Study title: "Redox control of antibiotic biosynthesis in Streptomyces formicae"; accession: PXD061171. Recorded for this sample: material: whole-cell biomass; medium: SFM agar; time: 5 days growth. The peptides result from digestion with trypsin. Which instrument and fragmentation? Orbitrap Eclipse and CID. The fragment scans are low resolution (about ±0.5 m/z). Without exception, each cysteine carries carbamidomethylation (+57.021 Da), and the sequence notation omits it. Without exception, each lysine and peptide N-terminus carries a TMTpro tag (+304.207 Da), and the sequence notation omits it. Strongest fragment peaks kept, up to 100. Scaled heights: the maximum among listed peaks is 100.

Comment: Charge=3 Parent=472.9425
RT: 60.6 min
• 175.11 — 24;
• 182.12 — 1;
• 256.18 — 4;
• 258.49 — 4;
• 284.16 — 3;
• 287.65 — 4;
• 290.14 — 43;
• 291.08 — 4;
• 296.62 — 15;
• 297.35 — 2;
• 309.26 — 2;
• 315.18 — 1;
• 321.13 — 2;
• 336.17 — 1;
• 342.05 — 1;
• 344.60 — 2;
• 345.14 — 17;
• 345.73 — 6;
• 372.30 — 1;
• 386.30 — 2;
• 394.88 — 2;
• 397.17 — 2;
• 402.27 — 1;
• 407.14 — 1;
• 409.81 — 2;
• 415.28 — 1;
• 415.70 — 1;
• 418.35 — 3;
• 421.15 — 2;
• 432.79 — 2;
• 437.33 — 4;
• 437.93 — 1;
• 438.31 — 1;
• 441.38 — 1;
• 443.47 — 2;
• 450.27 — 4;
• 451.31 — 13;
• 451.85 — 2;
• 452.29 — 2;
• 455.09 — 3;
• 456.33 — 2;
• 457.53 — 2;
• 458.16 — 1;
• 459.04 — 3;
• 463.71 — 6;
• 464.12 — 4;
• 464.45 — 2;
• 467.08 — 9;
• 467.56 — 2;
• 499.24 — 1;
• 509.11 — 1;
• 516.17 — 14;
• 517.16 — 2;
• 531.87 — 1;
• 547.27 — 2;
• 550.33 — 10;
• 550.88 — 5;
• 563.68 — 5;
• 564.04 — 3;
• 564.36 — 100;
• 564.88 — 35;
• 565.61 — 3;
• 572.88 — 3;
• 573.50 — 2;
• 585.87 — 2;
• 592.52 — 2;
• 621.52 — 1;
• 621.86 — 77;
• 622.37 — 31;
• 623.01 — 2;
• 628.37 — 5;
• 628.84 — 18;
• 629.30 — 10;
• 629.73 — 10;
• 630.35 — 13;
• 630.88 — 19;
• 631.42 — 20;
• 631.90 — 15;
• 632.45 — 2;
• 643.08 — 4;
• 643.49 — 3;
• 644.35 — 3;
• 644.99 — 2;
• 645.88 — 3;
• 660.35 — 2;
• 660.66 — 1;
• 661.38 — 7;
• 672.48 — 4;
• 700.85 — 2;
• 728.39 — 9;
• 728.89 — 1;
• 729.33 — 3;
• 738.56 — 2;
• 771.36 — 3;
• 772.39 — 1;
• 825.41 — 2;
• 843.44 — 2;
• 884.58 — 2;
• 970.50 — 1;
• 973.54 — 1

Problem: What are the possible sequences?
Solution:
* LRDVLPEDR	0.99

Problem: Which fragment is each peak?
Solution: {"y1 +R": 175.11, "y2 +D": 290.14, "y4 +PE": 516.17, "y5 +L": 629.30, "y6 +V": 728.39, "y7 +D": 843.44, "b1 +L": 418.35, "b2²⁺ +R": 287.65, "b3²⁺ +D": 345.14, "b5²⁺ +VL": 451.31, "b7²⁺ +PE": 564.36, "b8²⁺ +D": 621.86, "b3-NH3": 672.48, "b5-NH3": 884.58, "a3": 661.38, "p-H2O³⁺": 467.08, "y4 M+1": 517.16}

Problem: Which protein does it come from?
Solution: Coproheme decarboxylase (chdC, A0A291QIC1), residues 33 to 41.

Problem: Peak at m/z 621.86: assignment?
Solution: Assignment for m/z 621.86: b8²⁺, i.e. the first 8 residues (LRDVLPED), charge 2+.

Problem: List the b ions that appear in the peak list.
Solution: b1, b2, b3, b5, b7 and b8.